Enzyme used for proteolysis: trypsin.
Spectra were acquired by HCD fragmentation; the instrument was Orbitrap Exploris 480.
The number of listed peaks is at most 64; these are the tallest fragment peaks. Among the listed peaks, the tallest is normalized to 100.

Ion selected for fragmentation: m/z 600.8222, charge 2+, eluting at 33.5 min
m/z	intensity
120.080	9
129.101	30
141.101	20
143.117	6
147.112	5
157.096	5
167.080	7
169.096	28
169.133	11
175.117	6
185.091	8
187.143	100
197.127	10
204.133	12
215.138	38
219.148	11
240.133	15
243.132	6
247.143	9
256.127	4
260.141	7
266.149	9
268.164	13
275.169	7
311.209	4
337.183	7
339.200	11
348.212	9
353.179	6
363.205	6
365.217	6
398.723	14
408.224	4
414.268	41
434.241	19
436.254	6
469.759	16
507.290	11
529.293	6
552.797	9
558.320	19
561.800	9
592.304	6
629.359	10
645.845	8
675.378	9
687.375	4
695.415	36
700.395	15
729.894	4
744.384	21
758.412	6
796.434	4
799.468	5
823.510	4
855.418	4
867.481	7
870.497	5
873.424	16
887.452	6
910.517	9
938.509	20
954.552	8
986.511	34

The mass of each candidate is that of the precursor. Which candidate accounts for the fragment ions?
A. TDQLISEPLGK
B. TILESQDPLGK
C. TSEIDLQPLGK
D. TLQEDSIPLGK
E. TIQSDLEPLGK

Answer: B
Matched b and y ions: 3 for A, 8 for B, 3 for C, 6 for D and 5 for E.

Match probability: 99%
Fragment assignments:
y1-H2O: 129.101
y1: 147.112
a2: 187.143
b2-H2O: 197.127
y2: 204.133
b2: 215.138
int(PLG): 268.164
y4: 414.268
y5: 529.293
y7: 744.384
y8-H2O: 855.418
y8: 873.424
y9: 986.511